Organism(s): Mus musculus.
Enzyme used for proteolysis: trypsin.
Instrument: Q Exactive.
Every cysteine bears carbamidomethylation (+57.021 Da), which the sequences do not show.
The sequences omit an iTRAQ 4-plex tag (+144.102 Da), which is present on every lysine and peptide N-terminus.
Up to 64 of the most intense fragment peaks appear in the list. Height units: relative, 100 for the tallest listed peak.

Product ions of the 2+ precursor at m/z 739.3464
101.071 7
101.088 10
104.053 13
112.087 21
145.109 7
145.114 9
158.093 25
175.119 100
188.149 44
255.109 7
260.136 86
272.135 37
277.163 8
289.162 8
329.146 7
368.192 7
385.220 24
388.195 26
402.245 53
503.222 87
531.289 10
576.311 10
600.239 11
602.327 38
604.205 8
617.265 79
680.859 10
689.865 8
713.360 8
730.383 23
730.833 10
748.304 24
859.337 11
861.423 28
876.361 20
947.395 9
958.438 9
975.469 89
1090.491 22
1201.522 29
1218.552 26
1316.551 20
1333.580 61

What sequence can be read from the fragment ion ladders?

With m/z 739.3464 and charge 2+, the precursor has a neutral mass of 1476.678 Da.

For the y series, read from the C-terminus and start from water plus a proton (19.018):
y1 175.119: +156.101 = R
y2 289.162: +114.043 = N
y3 402.245: +113.083 = L/I
y4 531.289: +129.044 = E
y5 602.327: +71.038 = A
y6 730.383: +128.056 = Q
y7 861.423: +131.040 = M
y8 975.469: +114.046 = N
y9 1090.491: +115.022 = D
y10 1218.552: +128.061 = Q
From the last y ion up to MH+: 259.13 = D with the terminal +144.10

b series, read from the N-terminus, starting from a proton (1.007):
b1 260.136: +259.129 = D with the terminal +144.10
b2 388.195: +128.059 = Q
b3 503.222: +115.027 = D
b4 617.265: +114.043 = N
b5 748.304: +131.039 = M
b6 876.361: +128.057 = Q
b7 947.395: +71.034 = A

The matched peptide reads DQDNMQAELNR and has a calculated mass of 1476.675 Da. The masses do not tell L from I, so that choice is not read from the ladders.

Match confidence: very strong
Labelled peaks: 101.071 = imm(Q), 104.053 = imm(M), 112.087 = imm(R-NH3), 145.109 = tag ion, 158.093 = y1-NH3+, 175.119 = y1+, 260.136 = b1+, 272.135 = y2-NH3+, 289.162 = y2+, 329.146 = internal QAE, 385.220 = y3-NH3+, 388.195 = b2+, 402.245 = y3+, 503.222 = b3+, 531.289 = y4+, 600.239 = b4-NH3+, 602.327 = y5+, 617.265 = b4+, 713.360 = y6-NH3+, 730.383 = y6+, 730.833 = p-NH3++, 748.304 = b5+, 859.337 = b6-NH3+, 861.423 = y7+, 876.361 = b6+, 947.395 = b7+, 958.438 = y8-NH3+, 975.469 = y8+, 1090.491 = y9+, 1201.522 = y10-NH3+, 1218.552 = y10+